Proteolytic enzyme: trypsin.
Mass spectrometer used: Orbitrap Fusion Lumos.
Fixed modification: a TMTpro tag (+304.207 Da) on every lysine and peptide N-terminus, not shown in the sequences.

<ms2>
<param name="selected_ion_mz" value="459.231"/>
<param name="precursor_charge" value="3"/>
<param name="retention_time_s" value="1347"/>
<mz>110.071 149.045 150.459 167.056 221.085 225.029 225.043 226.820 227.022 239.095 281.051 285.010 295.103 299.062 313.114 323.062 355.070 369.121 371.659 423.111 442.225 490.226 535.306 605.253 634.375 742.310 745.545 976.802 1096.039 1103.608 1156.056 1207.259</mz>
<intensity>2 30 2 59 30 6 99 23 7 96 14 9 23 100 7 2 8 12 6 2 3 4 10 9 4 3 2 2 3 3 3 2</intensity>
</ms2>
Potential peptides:
1) TEVHDQ[Deamidated]GER (confidence 60%)
2) other (confidence 40%)
Precursor neutral mass: 1374.671 Da
Marked peaks: 110.07 (immonium H), 371.66 (y(6)++), 490.23 (y(4)+), 535.31 (b(2)+), 605.25 (y(5)+), 634.38 (b(3)+), 742.31 (y(6)+)